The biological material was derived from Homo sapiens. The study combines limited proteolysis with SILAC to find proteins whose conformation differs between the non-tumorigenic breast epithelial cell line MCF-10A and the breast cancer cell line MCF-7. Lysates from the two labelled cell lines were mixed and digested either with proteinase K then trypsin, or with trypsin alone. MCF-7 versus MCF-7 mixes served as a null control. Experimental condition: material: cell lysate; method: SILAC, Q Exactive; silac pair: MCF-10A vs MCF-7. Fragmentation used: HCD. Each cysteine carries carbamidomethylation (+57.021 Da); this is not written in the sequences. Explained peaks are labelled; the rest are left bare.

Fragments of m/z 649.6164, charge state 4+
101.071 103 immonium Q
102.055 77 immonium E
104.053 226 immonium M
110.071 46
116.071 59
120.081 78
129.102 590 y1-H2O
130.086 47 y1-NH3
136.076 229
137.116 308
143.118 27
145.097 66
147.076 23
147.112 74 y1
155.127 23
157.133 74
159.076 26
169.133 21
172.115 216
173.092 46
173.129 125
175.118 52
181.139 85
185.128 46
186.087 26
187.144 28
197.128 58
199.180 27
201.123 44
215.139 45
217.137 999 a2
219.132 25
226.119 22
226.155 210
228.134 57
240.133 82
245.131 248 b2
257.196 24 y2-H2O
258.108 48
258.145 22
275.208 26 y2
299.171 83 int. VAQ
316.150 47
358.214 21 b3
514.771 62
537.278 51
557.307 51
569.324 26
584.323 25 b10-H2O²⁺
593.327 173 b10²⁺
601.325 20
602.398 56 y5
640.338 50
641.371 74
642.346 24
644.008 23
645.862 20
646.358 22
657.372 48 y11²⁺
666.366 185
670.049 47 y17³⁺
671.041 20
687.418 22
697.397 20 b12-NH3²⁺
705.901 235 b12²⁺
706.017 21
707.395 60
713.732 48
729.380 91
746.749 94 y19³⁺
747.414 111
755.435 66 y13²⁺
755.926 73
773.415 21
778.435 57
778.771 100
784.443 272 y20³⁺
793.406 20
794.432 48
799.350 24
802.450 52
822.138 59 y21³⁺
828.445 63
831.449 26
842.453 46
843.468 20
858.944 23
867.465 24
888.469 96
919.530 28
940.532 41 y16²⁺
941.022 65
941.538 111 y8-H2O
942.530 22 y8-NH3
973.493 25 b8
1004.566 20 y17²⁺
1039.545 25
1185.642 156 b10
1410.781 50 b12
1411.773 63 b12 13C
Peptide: MILTEKEQIVPKPEEEVAQKKK (confident)
Chemical formula: C115H199N29O36S
Precursor error: +0.4 ppm
Intensity explained: 50%
Source protein: Large ribosomal subunit protein uL22 (RPL17, P18621)
Residues: 148-169
Species: Homo sapiens
Neutral mass: 2594.436 Da